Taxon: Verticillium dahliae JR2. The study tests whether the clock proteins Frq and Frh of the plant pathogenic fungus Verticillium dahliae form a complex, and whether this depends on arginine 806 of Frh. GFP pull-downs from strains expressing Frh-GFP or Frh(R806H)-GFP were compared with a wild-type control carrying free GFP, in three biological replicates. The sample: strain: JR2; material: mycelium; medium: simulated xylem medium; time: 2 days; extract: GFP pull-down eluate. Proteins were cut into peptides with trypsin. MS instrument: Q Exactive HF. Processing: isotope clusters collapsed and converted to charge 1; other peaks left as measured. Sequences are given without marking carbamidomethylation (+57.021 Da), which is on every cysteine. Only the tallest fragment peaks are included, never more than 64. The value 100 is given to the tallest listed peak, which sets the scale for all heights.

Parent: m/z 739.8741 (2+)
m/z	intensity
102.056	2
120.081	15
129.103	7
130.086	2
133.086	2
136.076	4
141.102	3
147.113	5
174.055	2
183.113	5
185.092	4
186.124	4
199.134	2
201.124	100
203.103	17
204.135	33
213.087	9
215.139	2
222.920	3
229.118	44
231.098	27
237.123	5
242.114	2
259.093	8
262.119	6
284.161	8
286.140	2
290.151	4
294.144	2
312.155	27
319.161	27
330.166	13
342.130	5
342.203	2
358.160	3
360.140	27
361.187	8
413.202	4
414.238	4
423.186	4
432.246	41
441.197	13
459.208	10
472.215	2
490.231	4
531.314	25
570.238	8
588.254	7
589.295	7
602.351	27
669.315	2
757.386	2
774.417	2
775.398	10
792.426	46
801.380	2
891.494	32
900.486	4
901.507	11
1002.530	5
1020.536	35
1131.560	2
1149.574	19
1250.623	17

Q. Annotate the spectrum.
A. 147.113: y1 | 204.135: y2 | 319.161: y3 | 432.246: y4 | 531.314: y5 | 602.351: y6 | 792.426: y7 | 891.494: y8 | 1020.536: y9 | 1149.574: y10 | 1250.623: y11 | 229.118: b2 | 330.166: b3 | 459.208: b4 | 588.254: b5 | 129.103: y1-H2O | 130.086: y1-NH3 | 186.124: y2-H2O | 414.238: y4-H2O | 774.417: y7-H2O | 775.398: y7-NH3 | 1002.530: y9-H2O | 1131.560: y10-H2O | 312.155: b3-H2O | 441.197: b4-H2O | 570.238: b5-H2O | 669.315: b6-H2O | 201.124: a2 | 203.103: int. TE-CO | 213.087: int. TE-H2O | 215.139: int. LT | 231.098: int. TE | 259.093: int. EE | 262.119: int. W[+3.9949]A | 286.140: int. LDG | 290.151: int. VW[+3.9949] | 342.130: int. TEE-H2O | 358.160: int. EEV | 360.140: int. TEE | 361.187: int. VW[+3.9949]A | 490.231: int. EVW[+3.9949]A | 102.056: Imm-E

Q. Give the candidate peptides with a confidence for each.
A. DLTEEVW[+3.9949]AVLDGK (prob. 0.90)